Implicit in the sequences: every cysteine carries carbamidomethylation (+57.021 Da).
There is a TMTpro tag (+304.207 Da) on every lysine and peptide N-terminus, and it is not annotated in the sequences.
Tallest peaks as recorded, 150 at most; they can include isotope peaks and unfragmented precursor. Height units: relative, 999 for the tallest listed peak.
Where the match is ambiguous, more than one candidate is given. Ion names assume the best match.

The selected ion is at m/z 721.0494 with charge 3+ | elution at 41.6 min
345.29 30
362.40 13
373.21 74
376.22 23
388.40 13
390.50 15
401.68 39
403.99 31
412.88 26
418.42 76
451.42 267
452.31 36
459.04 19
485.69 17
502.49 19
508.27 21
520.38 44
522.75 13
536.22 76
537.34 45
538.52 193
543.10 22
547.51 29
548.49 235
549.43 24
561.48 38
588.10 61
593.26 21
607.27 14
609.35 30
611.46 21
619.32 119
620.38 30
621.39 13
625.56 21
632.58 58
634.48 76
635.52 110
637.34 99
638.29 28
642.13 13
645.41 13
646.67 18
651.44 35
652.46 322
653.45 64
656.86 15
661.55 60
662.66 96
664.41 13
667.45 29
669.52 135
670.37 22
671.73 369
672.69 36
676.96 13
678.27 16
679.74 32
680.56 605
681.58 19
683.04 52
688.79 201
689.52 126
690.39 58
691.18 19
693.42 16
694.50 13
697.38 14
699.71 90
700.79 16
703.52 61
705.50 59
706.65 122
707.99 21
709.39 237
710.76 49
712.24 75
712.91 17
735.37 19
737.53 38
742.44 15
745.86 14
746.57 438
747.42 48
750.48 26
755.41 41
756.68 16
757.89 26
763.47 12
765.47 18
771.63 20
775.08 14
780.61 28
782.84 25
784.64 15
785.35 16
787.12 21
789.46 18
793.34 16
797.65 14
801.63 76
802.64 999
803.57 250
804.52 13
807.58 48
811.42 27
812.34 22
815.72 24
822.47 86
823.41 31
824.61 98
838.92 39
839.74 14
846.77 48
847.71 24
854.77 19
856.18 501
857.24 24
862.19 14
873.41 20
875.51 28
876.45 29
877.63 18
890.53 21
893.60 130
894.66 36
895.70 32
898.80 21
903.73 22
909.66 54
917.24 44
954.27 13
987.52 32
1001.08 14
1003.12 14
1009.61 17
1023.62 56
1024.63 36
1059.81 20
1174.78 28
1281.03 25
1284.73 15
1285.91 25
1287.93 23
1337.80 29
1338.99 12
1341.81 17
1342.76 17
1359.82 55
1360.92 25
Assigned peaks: 802.64 = b6 | 680.56 = y9^2+ | 856.18 = b14^2+ | 746.57 = b12-H2O^2+ | 652.46 = y3 | 451.42 = y1 | 803.57 = b6 isotope | 538.52 = y2 | 669.52 = b10^2+ | 893.60 = y14^2+ | 689.52 = b5 | 635.52 = y3-NH3 | 824.61 = y5 | 634.48 = y3-H2O | 653.45 = y3 isotope | 705.50 = y4-H2O | 690.39 = b5 isotope | 1359.82 = y9 | 807.58 = y5-NH3 | 561.48 = b3 | 452.31 = y1 isotope | 1337.80 = b10 | 1174.78 = b9 | 1360.92 = y9 isotope | 1338.99 = b10 isotope
First choice: AGQAGLPCDYTANSK [99%]
Formula: C80[13C]14H151N21[15N]4O30S; Calculated monoisotopic mass: 2160.1130 Da; Precursor mass error: +6.2 ppm; Matched intensity: 50%; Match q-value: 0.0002; Precursor neutral mass: 2160.126 Da; Order not shown by the fragments: G2-Q3, A4-G5, P7-D9, T11-A12

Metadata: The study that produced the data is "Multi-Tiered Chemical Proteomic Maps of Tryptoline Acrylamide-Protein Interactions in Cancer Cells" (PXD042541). Sampled organism(s): Homo sapiens. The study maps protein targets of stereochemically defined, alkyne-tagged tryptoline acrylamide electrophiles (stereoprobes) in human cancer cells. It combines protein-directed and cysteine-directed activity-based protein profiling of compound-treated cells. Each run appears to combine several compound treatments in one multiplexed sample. Proteins were cut into peptides with trypsin. The data were collected using CID fragmentation. Fragment masses are of low resolution, good to about 0.5 m/z.